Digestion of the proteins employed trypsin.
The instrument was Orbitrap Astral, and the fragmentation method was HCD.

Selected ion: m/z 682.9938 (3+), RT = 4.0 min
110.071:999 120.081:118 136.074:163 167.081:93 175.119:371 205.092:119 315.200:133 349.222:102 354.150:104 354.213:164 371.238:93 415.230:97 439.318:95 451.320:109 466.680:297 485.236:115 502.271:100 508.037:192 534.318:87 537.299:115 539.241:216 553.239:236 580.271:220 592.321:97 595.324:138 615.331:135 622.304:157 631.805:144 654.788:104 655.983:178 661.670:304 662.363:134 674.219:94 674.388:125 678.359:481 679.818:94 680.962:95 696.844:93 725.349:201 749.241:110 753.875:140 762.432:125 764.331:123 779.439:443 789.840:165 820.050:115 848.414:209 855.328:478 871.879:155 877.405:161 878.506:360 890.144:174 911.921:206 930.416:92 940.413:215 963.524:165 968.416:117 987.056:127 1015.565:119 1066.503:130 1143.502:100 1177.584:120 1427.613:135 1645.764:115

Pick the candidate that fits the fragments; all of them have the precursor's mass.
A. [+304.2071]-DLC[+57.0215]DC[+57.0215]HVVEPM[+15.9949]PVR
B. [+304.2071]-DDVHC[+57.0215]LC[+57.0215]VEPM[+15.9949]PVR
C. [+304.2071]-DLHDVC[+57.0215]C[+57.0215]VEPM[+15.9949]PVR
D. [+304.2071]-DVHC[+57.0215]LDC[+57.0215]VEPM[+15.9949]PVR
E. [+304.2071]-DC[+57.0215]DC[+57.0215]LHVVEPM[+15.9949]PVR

[+304.2071]-DC[+57.0215]DC[+57.0215]LHVVEPM[+15.9949]PVR, labeled E. Ion types: b and y; matched: 5 for A, 3 for B, 3 for C, 3 for D and 7 for E.

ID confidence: almost certain
Annotation:
110.071  immonium H
855.328  b4
779.439  y7-CH4SO
175.119  y1
878.506  y8-CH4SO
553.239  b6(2+)
580.271  b2
940.413  a5
725.349  y12-H2O(2+)
354.213  y3-NH3
615.331  y5
1015.565  y9-CH4SO
968.416  b5
371.238  y3